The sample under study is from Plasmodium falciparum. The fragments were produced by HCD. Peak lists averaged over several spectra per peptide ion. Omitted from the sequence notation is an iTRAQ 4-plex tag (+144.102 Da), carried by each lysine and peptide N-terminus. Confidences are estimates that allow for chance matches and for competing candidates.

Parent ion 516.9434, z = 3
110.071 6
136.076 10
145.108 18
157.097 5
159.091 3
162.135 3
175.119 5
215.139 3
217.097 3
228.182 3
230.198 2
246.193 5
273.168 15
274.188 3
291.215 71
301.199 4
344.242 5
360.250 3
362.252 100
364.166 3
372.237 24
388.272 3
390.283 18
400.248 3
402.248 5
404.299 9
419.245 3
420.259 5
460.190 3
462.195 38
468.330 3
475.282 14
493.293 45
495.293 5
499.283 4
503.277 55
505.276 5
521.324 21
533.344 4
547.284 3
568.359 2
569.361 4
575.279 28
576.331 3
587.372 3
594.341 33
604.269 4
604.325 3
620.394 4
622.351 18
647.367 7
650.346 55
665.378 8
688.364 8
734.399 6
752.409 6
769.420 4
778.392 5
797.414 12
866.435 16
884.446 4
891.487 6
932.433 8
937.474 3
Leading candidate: QVMFFSATMAK - almost certain, 99%
Mods: only the fixed ones; Elemental formula: C65[13C]6H113N15[15N]2O17S2; Intensity explained: 66%; Order not fixed by the main ion series: none
Peak assignments: y1+ at 291.215, y2+ at 362.252, y3+ at 493.293, y4+ at 594.341, y5+ at 665.378, y6+ at 752.409, b1+ at 273.168, b2+ at 372.237, b3+ at 503.277, b4+ at 650.346, b5+ at 797.414, b6+ at 884.446, y1-NH3+ at 274.188, y4-H2O+ at 576.331, y5-H2O+ at 647.367, y6-H2O+ at 734.399, b6-H2O+ at 866.435, b7-H2O+ at 937.474, a2+ at 344.242, a3+ at 475.282, a4+ at 622.351, a5+ at 769.420, whole tag at 145.108